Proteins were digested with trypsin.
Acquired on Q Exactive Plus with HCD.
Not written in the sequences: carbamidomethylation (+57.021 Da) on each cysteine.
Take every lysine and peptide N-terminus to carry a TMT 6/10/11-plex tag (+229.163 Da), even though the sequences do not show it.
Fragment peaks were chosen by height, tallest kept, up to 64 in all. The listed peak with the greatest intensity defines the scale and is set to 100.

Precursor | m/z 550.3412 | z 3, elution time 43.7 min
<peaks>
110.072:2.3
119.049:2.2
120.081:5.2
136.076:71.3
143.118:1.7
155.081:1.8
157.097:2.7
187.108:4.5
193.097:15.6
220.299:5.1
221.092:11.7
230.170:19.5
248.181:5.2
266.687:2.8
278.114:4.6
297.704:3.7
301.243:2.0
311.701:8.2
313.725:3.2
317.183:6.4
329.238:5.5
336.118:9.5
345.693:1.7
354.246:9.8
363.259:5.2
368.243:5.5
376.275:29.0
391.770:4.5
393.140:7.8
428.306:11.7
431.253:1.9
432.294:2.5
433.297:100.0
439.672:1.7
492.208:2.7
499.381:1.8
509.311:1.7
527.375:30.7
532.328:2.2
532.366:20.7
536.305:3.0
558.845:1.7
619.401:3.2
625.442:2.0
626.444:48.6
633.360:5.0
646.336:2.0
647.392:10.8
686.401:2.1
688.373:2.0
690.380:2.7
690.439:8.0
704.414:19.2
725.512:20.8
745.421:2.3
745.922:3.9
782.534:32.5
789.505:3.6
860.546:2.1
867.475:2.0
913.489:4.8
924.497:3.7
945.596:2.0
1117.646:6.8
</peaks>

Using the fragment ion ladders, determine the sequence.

Precursor m/z = 550.3412, charge = 3+, neutral mass = 1648.002 Da.

y series, read from the C-terminus, beginning at water plus a proton (19.018):
y1 376.275: +357.257 = K(+229.16)
y2 433.297: +57.022 = G
y3 532.366: +99.069 = V
y4 647.392: +115.026 = D
y5 704.414: +57.022 = G
y6 867.475: +163.061 = Y
y7 924.497: +57.022 = G
From the last y ion up to MH+: 724.51 = residues not identified by this step

Reading from the N-terminal end, the b series starts at a proton (1.007):
b1 329.238: +328.231 = V with the terminal +229.16
b2 428.306: +99.068 = V
b3 527.375: +99.069 = V
b4 626.444: +99.069 = V
b5 725.512: +99.068 = V
b6 782.534: +57.022 = G
b7 945.596: +163.062 = Y
b9 1117.646: +172.050 = a gap, perhaps D + G
(MH+ - H2O) less the final b ion: 513.35 = a gap, perhaps K(+229.16) + R

The spectrum matches VVVVVGYGDVGK, whose calculated mass is 1647.997 Da.

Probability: 99%
Ion assignments:
| m/z | ion |
|---|---|
| 136.076 | immonium Y |
| 157.097 | int(VG) |
| 193.097 | int(GY-CO) |
| 221.092 | int(GY) |
| 230.170 | tag ion |
| 266.687 | y3^2+ |
| 278.114 | int(GYG) |
| 301.243 | a1 |
| 329.238 | b1 |
| 336.118 | int(YGD) |
| 376.275 | y1 |
| 393.140 | int(GYGD) |
| 428.306 | b2 |
| 433.297 | y2 |
| 499.381 | a3 |
| 527.375 | b3 |
| 532.366 | y3 |
| 626.444 | b4 |
| 647.392 | y4 |
| 686.401 | y5-H2O |
| 704.414 | y5 |
| 725.512 | b5 |
| 782.534 | b6 |
| 867.475 | y6 |
| 924.497 | y7 |
| 945.596 | b7 |
| 1117.646 | b9 |
Another precursor seems to contribute: ILYAVATGPCK, charge 3, m/z 551.00; its peaks: y2 536.305, b3 619.401, y3 633.360, y4 690.380, b4 690.439, b5 789.505, b6 860.546